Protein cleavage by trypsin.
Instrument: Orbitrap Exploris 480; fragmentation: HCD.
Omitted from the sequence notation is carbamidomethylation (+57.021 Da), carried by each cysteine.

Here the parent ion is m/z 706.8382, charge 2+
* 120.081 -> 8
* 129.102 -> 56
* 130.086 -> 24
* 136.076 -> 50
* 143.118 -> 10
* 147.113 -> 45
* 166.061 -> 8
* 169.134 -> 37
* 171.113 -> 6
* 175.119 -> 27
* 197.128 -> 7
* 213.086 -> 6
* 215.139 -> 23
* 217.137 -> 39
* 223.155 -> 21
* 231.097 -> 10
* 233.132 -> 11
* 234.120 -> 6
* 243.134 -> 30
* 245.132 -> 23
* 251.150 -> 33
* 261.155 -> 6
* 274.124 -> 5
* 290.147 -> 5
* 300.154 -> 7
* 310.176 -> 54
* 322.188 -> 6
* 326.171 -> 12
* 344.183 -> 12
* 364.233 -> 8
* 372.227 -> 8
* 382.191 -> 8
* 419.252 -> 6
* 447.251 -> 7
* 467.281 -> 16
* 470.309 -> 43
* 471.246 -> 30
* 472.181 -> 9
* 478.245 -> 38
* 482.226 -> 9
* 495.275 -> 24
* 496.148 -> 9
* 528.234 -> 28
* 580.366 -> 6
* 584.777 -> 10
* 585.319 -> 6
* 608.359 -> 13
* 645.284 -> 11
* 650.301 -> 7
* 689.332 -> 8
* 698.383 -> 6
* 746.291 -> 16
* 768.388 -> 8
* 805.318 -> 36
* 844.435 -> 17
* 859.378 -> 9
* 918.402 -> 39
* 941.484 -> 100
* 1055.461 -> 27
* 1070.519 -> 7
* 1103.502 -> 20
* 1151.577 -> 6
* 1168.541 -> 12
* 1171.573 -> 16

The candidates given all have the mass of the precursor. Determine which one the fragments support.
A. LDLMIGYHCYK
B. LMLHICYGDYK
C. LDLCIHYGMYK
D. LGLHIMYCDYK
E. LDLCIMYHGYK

Best fit: B

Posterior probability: 99%
Fragment assignments: 129.102 = y1-H2O, 130.086 = y1-NH3, 136.076 = imm. Y, 147.113 = y1, 217.137 = a2, 245.132 = b2, 310.176 = y2, 364.233 = internal LHI, 382.191 = internal MLH, 467.281 = a4, 482.226 = y4, 495.275 = b4, 496.148 = internal CYGD, 528.234 = y8++, 580.366 = a5, 584.777 = y9++, 608.359 = b5, 645.284 = y5, 650.301 = y10++, 768.388 = b6, 805.318 = y6, 918.402 = y7, 1055.461 = y8, 1103.502 = b9, 1168.541 = y9